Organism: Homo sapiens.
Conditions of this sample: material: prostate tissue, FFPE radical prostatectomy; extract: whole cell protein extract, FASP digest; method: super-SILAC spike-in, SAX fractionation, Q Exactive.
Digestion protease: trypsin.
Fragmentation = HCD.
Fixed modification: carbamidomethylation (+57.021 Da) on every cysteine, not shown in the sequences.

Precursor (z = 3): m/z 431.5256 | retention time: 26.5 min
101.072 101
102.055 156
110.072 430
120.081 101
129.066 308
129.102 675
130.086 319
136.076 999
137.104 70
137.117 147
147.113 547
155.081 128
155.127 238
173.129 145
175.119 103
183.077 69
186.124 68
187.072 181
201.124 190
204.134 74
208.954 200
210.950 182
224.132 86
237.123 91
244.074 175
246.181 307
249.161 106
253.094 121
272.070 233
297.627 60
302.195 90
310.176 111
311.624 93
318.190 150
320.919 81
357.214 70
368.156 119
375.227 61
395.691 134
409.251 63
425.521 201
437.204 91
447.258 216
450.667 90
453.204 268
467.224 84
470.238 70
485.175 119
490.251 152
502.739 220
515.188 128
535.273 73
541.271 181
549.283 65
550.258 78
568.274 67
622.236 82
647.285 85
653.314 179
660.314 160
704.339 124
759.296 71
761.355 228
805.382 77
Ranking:
* QCVDHYN(deam)EVK: confident, 99%
Monoisotopic mass: 1291.5503 Da | Mass error: +3.6 ppm | Share of listed intensity explained: 52% | Species: Homo sapiens | Measured neutral mass: 1291.555 Da
Ion assignments:
136.076,imm. Y
129.102,y_1-H2O+
147.113,y_1+
110.072,imm. H
130.086,y_1-NH3+
246.181,y_2+
453.204,y_7++
272.070,b_2-NH3+
502.739,y_8++
425.521,precursor-H2O+++
653.314,y_5+
102.055,imm. E
490.251,y_4+
395.691,y_6++
515.188,b_8-H2O++
253.094,int(DH)
101.072,a_1+
311.624,b_5-H2O++
450.667,b_7-H2O++
622.236,b_5-H2O+
357.214,y_3-H2O+
375.227,y_3+